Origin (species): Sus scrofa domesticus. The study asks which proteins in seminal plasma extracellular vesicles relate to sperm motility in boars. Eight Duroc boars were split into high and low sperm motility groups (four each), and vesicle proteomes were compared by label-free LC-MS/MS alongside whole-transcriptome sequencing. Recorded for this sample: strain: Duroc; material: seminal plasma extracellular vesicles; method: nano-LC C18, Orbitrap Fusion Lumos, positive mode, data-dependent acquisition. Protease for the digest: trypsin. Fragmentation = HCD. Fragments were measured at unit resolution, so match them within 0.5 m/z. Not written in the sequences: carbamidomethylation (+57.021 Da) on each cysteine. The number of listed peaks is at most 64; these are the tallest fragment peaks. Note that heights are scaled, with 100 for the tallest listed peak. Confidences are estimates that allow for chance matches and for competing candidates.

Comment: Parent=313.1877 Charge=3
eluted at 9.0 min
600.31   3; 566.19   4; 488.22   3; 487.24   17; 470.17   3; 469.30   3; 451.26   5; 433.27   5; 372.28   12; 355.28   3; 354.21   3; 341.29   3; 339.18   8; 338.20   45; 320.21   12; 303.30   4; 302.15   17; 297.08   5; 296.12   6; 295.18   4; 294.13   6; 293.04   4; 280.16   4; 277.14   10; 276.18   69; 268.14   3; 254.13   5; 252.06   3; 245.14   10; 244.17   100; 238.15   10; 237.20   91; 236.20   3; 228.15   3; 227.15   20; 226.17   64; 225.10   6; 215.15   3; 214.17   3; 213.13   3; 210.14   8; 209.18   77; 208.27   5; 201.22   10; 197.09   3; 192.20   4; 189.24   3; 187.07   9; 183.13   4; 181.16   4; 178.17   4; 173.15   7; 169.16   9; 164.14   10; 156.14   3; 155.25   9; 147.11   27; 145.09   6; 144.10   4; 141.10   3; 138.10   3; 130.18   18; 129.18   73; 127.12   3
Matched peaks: 129.18: y1-H2O, 147.11: y1, 209.18: a2, 226.17: b4²⁺ or y2-H2O, 237.20: b2, 244.17: y2, 320.21: b3-H2O, 338.20: b3, 372.28: y3, 451.26: b4, 487.24: y4, 488.22: y4 iso1, 600.31: y5
Suggested sequence: HVTLDKPK
P(correct): 99%
Mods: none
Intensity explained: 59%
Backbone bonds with an ion: 6 of 7
Neutral mass: 936.541 Da
Order not shown by the fragments: H1-V2